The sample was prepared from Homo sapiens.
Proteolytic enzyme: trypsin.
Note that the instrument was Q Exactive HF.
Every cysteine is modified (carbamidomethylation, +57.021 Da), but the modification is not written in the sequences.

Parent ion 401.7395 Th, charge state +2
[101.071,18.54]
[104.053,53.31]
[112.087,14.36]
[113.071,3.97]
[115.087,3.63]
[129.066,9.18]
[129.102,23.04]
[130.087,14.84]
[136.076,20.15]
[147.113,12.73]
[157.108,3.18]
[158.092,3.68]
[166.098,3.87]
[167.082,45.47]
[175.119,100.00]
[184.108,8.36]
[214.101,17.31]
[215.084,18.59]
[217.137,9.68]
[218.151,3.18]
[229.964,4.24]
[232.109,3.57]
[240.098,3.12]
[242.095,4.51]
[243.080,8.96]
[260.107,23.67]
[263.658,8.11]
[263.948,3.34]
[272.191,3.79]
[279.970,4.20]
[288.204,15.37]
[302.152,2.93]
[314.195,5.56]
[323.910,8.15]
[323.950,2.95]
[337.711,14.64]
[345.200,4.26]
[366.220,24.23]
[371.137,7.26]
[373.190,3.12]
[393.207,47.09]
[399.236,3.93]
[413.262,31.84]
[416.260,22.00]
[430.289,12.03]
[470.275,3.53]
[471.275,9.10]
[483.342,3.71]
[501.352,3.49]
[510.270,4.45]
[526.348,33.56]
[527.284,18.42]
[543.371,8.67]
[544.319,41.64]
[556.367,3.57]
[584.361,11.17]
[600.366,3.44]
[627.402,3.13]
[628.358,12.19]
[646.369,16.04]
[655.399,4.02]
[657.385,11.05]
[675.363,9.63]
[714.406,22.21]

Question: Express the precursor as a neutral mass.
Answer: The m/z less the proton mass (1.00728), all multiplied by 2, is 801.464 Da.

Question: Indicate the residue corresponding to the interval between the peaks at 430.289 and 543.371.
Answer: The residue matching the gap of 113.082 is leucine or isoleucine (L/I), residue mass 113.084.

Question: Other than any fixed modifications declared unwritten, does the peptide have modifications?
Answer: Modifications to report: none.

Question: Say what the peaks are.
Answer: {"175.12": "y1+", "430.29": "y3+", "543.37": "y4+", "272.19": "y4++", "337.71": "y5++", "366.22": "y6++", "129.07": "b2+", "260.11": "b3+", "373.19": "b4+", "628.36": "b6+", "157.11": "y1-H2O+", "158.09": "y1-NH3+", "314.20": "y2-NH3+", "413.26": "y3-NH3+", "526.35": "y4-NH3+", "657.39": "y5-NH3+", "714.41": "y6-NH3+", "242.10": "b3-H2O+", "101.07": "a2+", "232.11": "a3+", "600.37": "a6+", "302.15": "internal GMI", "104.05": "imm. M", "112.09": "imm. R-NH3"}

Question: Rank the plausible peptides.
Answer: AGMIVRR
Reliability: almost certain

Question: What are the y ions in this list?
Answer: y1, y3, y4, y5 and y6.